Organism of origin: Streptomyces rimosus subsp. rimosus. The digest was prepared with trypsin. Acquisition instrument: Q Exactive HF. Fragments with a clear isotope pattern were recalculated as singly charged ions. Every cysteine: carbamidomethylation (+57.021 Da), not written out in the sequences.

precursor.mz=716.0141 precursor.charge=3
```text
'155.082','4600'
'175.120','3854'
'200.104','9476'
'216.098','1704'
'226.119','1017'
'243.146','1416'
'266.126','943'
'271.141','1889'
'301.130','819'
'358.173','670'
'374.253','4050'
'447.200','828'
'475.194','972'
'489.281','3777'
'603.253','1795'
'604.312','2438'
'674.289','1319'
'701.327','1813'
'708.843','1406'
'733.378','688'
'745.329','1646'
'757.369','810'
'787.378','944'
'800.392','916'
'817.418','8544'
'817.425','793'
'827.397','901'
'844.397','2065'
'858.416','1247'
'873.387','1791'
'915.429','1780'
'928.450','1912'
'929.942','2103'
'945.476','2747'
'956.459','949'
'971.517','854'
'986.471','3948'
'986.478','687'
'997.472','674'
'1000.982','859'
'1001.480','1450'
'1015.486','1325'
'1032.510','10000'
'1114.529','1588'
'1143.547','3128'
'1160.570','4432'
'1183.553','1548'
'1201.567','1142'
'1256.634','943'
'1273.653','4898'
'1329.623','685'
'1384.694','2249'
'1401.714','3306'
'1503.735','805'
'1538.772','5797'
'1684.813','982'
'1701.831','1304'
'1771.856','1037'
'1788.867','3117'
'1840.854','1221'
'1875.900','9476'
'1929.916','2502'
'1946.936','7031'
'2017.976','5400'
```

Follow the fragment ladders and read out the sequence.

Neutral precursor mass: 2145.020 Da, from m/z 716.0141 at charge 3+.

For the y series, read from the C-terminus and start from water plus a proton (19.018):
y1 175.120: +156.102 = R
y3 374.253: +199.133 = a gap that could be A + K
y4 489.281: +115.028 = D
y5 604.312: +115.031 = D
y7 817.418: +213.106 = a gap that could be G + R, or N + V
y8 945.476: +128.058 = Q
y9 1032.510: +87.034 = S
y10 1160.570: +128.060 = Q
y11 1273.653: +113.083 = L/I
y12 1401.714: +128.061 = Q
y13 1538.772: +137.058 = H
y14 1701.831: +163.059 = Y
y15 1788.867: +87.036 = S
y16 1875.900: +87.033 = S
y17 1946.936: +71.036 = A
y18 2017.976: +71.040 = A
Delta mass, final y ion to intact peptide (MH+): 128.05 = a gap that could be Q, or A + G

Stepping through the b ions from the N-terminus, beginning from a proton (1.007):
b ion 200.104: +199.097 = a gap that could be A + Q
b ion 271.141: +71.037 = A
b ion 358.173: +87.032 = S
b ion 745.329: +387.156 = an unread stretch
b ion 873.387: +128.058 = Q
b ion 986.471: +113.084 = L/I
b ion 1114.529: +128.058 = Q
b ion 1201.567: +87.038 = S
b ion 1329.623: +128.056 = Q

Partial sequence: (128.05 Da)AASSYHQLQSQ(213.106 Da)DD(199.133 Da)R. L stands for leucine or isoleucine, which have the same mass.

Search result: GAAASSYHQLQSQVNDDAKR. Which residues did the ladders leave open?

GA weighs 128.059, for the gap of 128.05.
VN weighs 213.111, for the gap of 213.106.
AK weighs 199.132, for the gap of 199.133.
Calculated mass 2145.020 Da; observed 2145.020 Da.

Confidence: high
Annotation: {"y1": 175.12, "b3": 200.10, "QS internal": 216.10, "a4": 243.15, "HQ internal": 266.13, "b4": 271.14, "YH internal": 301.13, "b5": 358.17, "y3": 374.25, "SSYH internal": 475.19, "y4": 489.28, "y5": 604.31, "y6-17": 701.33, "b8": 745.33, "y7-17": 800.39, "y7": 817.42, "b9": 873.39, "y8-17": 928.45, "y16-17^2": 929.94, "y8": 945.48, "b10": 986.47, "y18-17^2": 1000.98, "y18-17^2 isotope": 1001.48, "y9-17": 1015.49, "y9": 1032.51, "b11": 1114.53, "y10-17": 1143.55, "y10": 1160.57, "b12-18": 1183.55, "b12": 1201.57, "y11-17": 1256.63, "y11": 1273.65, "b13": 1329.62, "y12-17": 1384.69, "y12": 1401.71, "y13": 1538.77, "y14-17": 1684.81, "y14": 1701.83, "y15-17": 1771.86, "y15": 1788.87, "y16": 1875.90, "y17-17": 1929.92, "y17": 1946.94, "y18": 2017.98}